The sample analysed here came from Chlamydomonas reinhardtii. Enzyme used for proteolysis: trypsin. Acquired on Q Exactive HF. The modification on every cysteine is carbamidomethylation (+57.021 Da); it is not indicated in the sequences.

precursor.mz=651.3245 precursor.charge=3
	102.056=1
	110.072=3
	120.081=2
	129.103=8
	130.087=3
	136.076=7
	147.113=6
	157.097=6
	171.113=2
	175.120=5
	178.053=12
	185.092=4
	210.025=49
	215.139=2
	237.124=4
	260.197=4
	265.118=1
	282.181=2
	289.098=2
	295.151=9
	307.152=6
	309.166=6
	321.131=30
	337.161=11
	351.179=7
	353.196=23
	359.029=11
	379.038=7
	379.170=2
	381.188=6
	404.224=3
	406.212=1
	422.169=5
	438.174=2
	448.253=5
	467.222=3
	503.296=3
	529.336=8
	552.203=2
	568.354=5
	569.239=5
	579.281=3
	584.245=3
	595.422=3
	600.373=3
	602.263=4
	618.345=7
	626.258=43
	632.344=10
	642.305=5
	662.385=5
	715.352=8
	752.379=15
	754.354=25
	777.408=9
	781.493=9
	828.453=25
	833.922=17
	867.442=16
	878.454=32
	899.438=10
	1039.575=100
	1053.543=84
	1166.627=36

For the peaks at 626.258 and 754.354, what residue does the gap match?
The separation is 128.096, consistent with lysine (K) at residue mass 128.095.

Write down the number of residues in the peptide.
Number of residues: 17.

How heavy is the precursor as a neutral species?
Taking the proton mass 1.00728 off the m/z and then multiplying by 3 gives 1950.952 Da.

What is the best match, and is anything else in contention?
SPTYAEHLSVIKGFCDK 0.99

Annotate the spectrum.
102.056	imm. E
110.072	imm. H
120.081	imm. F
129.103	y1-H2O
130.087	y1-NH3
136.076	imm. Y
147.113	y1
157.097	a2
185.092	b2
422.169	y3
467.222	int EHLS
552.203	y4-NH3
569.239	y4
626.258	y5
752.379	y13++
754.354	y6
833.922	y14++
867.442	y7
899.438	b8
1053.543	y9
1166.627	y10

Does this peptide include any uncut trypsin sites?
The sequence shows 1: after K12.

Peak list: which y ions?
y1, y3, y4, y5, y6, y7, y9, y10, y13 and y14.

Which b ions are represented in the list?
b2 and b8.